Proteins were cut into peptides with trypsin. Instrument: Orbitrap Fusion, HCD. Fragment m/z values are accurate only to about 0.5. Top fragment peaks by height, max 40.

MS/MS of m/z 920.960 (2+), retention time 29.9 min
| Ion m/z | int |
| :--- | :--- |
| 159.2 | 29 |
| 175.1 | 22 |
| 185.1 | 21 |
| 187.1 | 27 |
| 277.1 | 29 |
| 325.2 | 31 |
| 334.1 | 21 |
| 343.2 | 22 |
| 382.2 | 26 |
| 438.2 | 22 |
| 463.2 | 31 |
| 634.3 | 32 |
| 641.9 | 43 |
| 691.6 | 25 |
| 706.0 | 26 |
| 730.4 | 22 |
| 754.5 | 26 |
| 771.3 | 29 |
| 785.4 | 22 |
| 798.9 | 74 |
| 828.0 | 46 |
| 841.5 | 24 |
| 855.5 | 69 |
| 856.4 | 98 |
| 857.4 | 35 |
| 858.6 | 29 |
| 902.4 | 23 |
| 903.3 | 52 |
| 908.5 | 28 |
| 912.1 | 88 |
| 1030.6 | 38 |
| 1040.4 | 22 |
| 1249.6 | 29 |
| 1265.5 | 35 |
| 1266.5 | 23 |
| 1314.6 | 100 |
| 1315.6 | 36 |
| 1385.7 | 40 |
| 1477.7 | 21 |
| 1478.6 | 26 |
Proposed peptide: SVFELTQQHHHDHLI
Probability correct: 99%
Modified residues: none
Bonds covered: 10 of 14
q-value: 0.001
Order not shown by the fragments: S1-V2, T6-Q8, H11-D12
Explained peaks: y3 382.2 | y5 634.3 | y6 771.3 | y7 908.5 | y10 1265.5 | y12(2+) 754.5 | y13(2+) 828.0 | b2 187.1 | b3 334.1 | b4 463.2 | b12(2+) 730.4 | b13(2+) 798.9 | b14(2+) 855.5 | a2 159.2 | precursor-H2O(2+) 912.1 | y10+i 1266.5